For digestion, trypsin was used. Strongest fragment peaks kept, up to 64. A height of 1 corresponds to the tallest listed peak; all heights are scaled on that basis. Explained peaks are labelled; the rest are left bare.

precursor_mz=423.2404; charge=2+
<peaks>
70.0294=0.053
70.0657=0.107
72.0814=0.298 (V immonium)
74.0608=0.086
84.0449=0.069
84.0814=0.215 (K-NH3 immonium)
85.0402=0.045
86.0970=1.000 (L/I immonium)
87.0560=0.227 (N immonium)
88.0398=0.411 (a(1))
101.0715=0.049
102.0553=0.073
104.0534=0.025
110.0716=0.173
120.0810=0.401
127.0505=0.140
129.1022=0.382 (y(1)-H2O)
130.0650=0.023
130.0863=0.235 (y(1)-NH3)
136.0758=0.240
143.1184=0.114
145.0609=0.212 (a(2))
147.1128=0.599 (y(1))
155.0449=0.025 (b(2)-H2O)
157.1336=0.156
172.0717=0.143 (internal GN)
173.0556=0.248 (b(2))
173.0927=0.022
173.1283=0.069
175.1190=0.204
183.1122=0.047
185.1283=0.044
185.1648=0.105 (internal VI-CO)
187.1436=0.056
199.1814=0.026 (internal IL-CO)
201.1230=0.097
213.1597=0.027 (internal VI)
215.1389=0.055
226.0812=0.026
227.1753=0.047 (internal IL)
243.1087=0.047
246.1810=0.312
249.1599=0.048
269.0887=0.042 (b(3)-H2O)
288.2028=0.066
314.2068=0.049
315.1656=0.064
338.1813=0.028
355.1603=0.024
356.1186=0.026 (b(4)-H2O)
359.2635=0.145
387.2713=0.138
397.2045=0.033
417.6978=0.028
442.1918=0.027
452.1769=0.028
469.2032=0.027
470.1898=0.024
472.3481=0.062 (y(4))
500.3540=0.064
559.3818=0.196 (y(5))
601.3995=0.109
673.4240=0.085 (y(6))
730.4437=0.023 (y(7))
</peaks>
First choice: DGNSVILK
Estimated confidence: 0.95
PTMs: none
Formula: C36H64N10O13
Precursor mass error: +1.0 ppm
Explained intensity: 56%
Observed mass: 844.466 Da